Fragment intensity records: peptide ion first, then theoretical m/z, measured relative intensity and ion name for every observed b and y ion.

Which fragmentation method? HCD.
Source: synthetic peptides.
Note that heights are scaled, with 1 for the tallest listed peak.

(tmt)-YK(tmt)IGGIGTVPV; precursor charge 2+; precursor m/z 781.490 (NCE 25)
215.139	0.180 "y2"
314.207	0.010 "y3"
545.855	0.020 "b6++"
624.889	0.140 "b8++"
674.424	1.000 "b9++"
1248.772	0.010 "b8"
1347.840	0.060 "b9"

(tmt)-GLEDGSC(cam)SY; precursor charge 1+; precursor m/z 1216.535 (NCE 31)
287.192	0.110 "b1"
400.276	0.190 "b2"
429.144	0.010 "y3"
529.318	0.250 "b3"
644.345	1.000 "b4"
701.367	0.150 "b5"
788.399	0.210 "b6"
948.429	0.190 "b7"
1035.461	0.160 "b8"

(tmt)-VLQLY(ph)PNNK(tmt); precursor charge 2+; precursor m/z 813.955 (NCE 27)
329.239	0.870 "b1"
351.211	0.030 "y4++"
376.276	0.390 "y1"
442.323	0.700 "b2"
490.319	0.160 "y2"
570.381	0.600 "b3"
604.362	0.030 "y3"
649.839	0.080 "y8++"
683.465	0.360 "b4"
701.414	1.000 "y4"
926.495	0.590 "b5"
944.444	0.280 "y5"
1057.528	0.380 "y6"
1137.591	0.070 "b7"
1251.634	0.080 "b8"
1298.671	0.390 "y8"

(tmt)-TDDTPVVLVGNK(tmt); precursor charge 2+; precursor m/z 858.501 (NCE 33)
331.218	0.080 "b1"
376.276	0.290 "y1"
446.245	0.290 "b2"
490.319	0.110 "y2"
547.340	0.550 "y3"
561.272	1.000 "b3"
646.409	0.320 "y4"
662.319	0.350 "b4"
759.493	0.320 "y5"
957.509	0.310 "b7"
1054.682	0.330 "y8"
1070.593	0.230 "b8"
1155.730	0.310 "y9"
1169.661	0.190 "b9"
1226.683	0.040 "b10"
1270.757	0.100 "y10"
1340.726	0.060 "b11"
1385.784	0.030 "y11"

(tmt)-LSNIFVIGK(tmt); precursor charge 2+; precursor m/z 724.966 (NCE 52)
343.254	0.560 "b1"
376.276	0.140 "y1"
430.286	0.510 "b2"
433.297	0.280 "y2"
544.329	1.000 "b3"
546.381	0.160 "y3"
645.450	0.040 "y4"
657.413	0.310 "b4"
804.482	0.160 "b5"
903.550	0.020 "b6"

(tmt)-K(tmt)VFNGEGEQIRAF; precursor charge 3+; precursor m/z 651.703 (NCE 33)
166.086	0.316 "y1"
237.123	0.105 "y2"
294.218	0.421 "b1++"
343.752	0.579 "b2++"
393.224	0.105 "y3"
417.286	0.605 "b3++"
474.308	0.526 "b4++"
502.818	0.237 "b5++"
506.309	0.105 "y4"
567.340	0.869 "b6++"
587.428	0.079 "b1"
595.850	0.290 "b7++"
634.367	0.421 "y5"
660.372	0.947 "b8++"
724.401	1.000 "b9++"
763.410	0.053 "y6"
780.943	0.263 "b10++"
820.431	0.500 "y7"
1006.495	0.290 "y9"
1120.538	0.290 "y10"
1267.607	0.184 "y11"
1366.675	0.053 "y12"

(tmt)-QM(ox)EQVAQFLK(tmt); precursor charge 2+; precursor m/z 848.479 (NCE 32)
358.229	0.760 "b1"
376.276	1.000 "y1"
489.360	0.510 "y2"
505.264	0.100 "b2"
634.307	0.150 "b3"
636.428	0.530 "y3"
762.365	0.250 "b4"
764.487	0.400 "y4"
835.524	0.830 "y5"
861.434	0.220 "b5"
932.471	0.140 "b6"
934.592	0.280 "y6"
1060.529	0.190 "b7"
1062.651	0.250 "y7"
1191.693	0.210 "y8"
1207.598	0.130 "b8"
1320.682	0.100 "b9"
1338.729	0.080 "y9"

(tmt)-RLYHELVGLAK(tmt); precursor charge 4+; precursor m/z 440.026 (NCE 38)
224.160	0.020 "y2++"
310.178	0.030 "b5+++"
331.713	0.020 "b3++"
347.873	0.020 "b6+++"
376.276	0.470 "y1"
400.242	0.310 "b4++"
447.313	0.600 "y2"
464.764	1.000 "b5++"
521.306	0.380 "b6++"
560.397	0.050 "y3"
570.840	0.070 "b7++"
599.351	0.230 "b8++"
617.418	0.130 "y4"
662.419	0.020 "b3"
799.478	0.010 "b4"
928.520	0.030 "b5"

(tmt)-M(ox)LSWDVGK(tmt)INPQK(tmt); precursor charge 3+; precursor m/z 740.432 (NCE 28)
358.219	0.020 "y4++"
376.276	0.220 "y1"
377.206	0.130 "b1"
504.334	0.030 "y2"
577.322	0.040 "b3"
593.390	0.040 "y6++"
601.387	0.480 "y3"
621.900	0.190 "y7++"
671.435	1.000 "y8++"
696.391	0.300 "b8++"
715.430	0.270 "y4"
728.948	0.100 "y9++"
752.934	0.260 "b9++"
809.955	0.320 "b10++"
821.988	0.090 "y10++"
828.514	0.090 "y5"
865.504	0.110 "y11++"
878.428	0.150 "b5"
922.046	0.130 "y12++"

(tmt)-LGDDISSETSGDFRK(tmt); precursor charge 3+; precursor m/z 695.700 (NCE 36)
266.692	0.010 "y2++"
340.226	1.000 "y3++"
343.254	0.100 "b1"
376.276	0.180 "y1"
400.276	0.030 "b2"
426.250	0.010 "y5++"
469.766	0.020 "y6++"
515.303	0.160 "b3"
520.290	0.160 "y7++"
584.812	0.010 "y8++"
628.328	0.030 "y9++"
630.330	0.360 "b4"
671.844	0.050 "y10++"
679.445	0.090 "y3"
728.386	0.170 "y11++"
743.414	0.080 "b5"
785.899	0.110 "y12++"
830.446	0.060 "b6"
843.413	0.010 "y13++"
851.494	0.010 "y5"
855.413	0.020 "b14++"
871.923	0.110 "y14++"
917.478	0.040 "b7"
938.526	0.020 "y6"
1039.573	0.020 "y7"
1046.520	0.040 "b8"
1147.568	0.010 "b9"
1342.680	0.010 "y10"
1406.648	0.030 "b12"

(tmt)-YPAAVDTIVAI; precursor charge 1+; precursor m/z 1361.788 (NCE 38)
393.234	1.000 "b1"
490.286	0.120 "b2"
561.323	0.350 "b3"
631.366	0.010 "y6"
632.361	0.470 "b4"
731.429	0.150 "b5"
846.456	0.560 "b6"
947.504	0.300 "b7"
1060.588	0.100 "b8"
1159.656	0.050 "b9"
1230.693	0.010 "b10"

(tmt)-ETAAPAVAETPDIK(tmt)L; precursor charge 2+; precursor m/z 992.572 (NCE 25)
359.213	0.150 "b1"
460.260	0.110 "b2"
489.360	0.150 "y2"
531.298	0.290 "b3"
602.335	1.000 "b4"
602.444	0.380 "y3"
691.908	0.030 "y11++"
699.387	0.020 "b5"
770.425	0.070 "b6"
814.524	0.190 "y5"
869.493	0.130 "b7"
915.571	0.080 "y6"
927.025	0.130 "b14++"
940.530	0.050 "b8"
1044.614	0.040 "y7"
1069.573	0.050 "b9"
1115.651	0.090 "y8"
1170.620	0.050 "b10"
1214.719	0.020 "y9"
1285.756	0.010 "y10"
1382.809	0.170 "y11"
1453.846	0.020 "y12"

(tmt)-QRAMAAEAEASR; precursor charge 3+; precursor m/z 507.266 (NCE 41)
175.119	0.900 "y1"
257.669	0.230 "b2++"
262.151	0.080 "y2"
293.187	0.060 "b3++"
333.188	0.470 "y3"
358.229	0.160 "b1"
394.226	0.150 "b5++"
429.745	0.290 "b6++"
462.231	0.310 "y4"
494.266	0.770 "b7++"
529.784	0.560 "b8++"
533.268	0.720 "y5"
581.785	0.070 "y11++"
594.306	1.000 "b9++"
629.824	0.170 "b10++"
662.310	0.400 "y6"
733.348	0.360 "y7"
804.385	0.320 "y8"
935.425	0.130 "y9"
987.524	0.090 "b7"
1006.462	0.140 "y10"